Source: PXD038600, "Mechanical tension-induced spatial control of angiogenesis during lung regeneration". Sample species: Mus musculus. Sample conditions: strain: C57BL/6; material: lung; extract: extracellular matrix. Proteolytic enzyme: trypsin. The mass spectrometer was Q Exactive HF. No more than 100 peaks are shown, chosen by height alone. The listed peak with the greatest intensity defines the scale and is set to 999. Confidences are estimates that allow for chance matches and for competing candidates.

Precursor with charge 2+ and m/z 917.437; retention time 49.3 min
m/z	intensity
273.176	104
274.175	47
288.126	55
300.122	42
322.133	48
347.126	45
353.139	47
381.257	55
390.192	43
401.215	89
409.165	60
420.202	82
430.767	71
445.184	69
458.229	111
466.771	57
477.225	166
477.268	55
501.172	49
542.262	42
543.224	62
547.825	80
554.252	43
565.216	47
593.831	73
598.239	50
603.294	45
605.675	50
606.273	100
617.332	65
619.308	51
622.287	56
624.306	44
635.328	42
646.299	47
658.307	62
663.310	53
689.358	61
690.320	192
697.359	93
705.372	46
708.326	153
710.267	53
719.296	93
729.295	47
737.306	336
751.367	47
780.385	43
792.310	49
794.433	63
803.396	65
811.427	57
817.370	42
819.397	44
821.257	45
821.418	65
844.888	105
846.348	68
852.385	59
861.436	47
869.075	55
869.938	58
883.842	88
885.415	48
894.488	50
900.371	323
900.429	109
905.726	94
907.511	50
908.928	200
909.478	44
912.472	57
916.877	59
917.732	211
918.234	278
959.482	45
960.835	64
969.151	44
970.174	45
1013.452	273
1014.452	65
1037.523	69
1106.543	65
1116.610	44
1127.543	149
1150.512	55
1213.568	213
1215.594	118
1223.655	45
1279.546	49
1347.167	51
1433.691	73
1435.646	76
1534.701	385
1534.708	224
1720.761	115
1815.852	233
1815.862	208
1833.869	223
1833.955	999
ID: LWTGYSLLYM[Oxidation]EGQEK, secure, 99%
Chemical formula: C84H124N18O26S | Intensity explained: 28% | Cleavages seen: 9 of 14 | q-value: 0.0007 | Protein: Collagen alpha-4(IV) chain (Col4a4, Q9QZR9) | Position in protein: 1479-1493 | Observed mass: 1832.859 Da | Residues whose order the peaks leave open: M10-K15
Explained peaks:
- y(6), 737.31
- y(7), 900.37
- y(8), 1013.45
- y(13), 1534.71
- y(10), 1213.57
- precursor-NH3 2+, 908.93
- b(6)-H2O, 690.32
- b(6), 708.33
- y(14), 1720.76
- b(4), 458.23
- y(6)-H2O, 719.30
- b(3), 401.22
- b(7)-H2O, 803.40
- b(7), 821.42
- y(8) iso1, 1014.45
- internal-TGYS, 409.17
- y(14)-NH3 2+, 852.39
- internal-YSLL, 477.27
- b(5)-H2O, 603.29